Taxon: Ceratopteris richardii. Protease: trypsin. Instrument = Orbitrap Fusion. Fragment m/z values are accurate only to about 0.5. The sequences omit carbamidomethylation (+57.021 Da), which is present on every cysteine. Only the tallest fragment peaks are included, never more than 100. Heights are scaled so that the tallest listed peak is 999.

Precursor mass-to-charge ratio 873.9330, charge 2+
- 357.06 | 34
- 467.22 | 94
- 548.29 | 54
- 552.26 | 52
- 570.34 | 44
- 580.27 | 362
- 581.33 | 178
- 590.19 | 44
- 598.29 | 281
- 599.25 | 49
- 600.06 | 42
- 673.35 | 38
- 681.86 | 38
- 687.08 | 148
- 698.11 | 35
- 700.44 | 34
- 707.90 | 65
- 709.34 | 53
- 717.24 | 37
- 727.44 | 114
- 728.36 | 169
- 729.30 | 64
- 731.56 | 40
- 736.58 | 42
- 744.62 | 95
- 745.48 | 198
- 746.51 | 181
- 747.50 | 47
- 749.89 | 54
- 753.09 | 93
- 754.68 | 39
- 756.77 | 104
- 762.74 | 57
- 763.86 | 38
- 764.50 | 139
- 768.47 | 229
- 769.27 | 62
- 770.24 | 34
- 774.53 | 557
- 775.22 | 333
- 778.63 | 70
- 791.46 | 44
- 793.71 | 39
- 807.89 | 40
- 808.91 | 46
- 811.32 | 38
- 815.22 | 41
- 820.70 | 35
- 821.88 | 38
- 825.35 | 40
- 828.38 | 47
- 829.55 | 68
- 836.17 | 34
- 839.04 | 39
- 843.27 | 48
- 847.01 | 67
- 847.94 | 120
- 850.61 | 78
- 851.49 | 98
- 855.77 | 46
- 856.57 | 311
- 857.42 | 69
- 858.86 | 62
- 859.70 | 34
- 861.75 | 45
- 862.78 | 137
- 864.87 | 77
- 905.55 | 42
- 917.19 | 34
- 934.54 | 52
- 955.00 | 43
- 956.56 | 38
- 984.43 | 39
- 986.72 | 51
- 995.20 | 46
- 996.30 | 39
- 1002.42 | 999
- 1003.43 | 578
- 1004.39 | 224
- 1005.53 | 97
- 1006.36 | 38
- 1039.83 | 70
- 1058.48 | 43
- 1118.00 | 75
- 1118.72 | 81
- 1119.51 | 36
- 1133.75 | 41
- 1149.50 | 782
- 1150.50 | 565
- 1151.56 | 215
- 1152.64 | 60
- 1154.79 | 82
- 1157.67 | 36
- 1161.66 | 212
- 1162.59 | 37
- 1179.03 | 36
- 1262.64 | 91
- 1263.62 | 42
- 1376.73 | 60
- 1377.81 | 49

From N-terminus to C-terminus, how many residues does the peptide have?
The peptide is 16 residues long.

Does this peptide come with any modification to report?
Nope.

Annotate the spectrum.
548.29 [y(6)]; 1002.42 [y(10)]; 1149.50 [y(11)]; 1262.64 [y(12)]; 1376.73 [y(13)]; 753.09 [y(14)^2]; 598.29 [b(5)]; 745.48 [b(6)]; 984.43 [y(10)-18]; 467.22 [b(4)-18]; 580.27 [b(5)-18]; 727.44 [b(6)-18]; 728.36 [b(6)-17]; 825.35 [b(7)-17]; 570.34 [a(5)]; 599.25 [b(5) iso1]; 729.30 [b(6)-17 iso1]; 1003.43 [y(10) iso1]; 1150.50 [y(11) iso1]; 1263.62 [y(12) iso1]; 1377.81 [y(13) iso1]

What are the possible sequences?
ELQNLFPDEIAADGSK 99%

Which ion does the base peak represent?
Peak m/z 1002.42 -> y(10): the last 10 residues (PDEIAADGSK), charge 1+.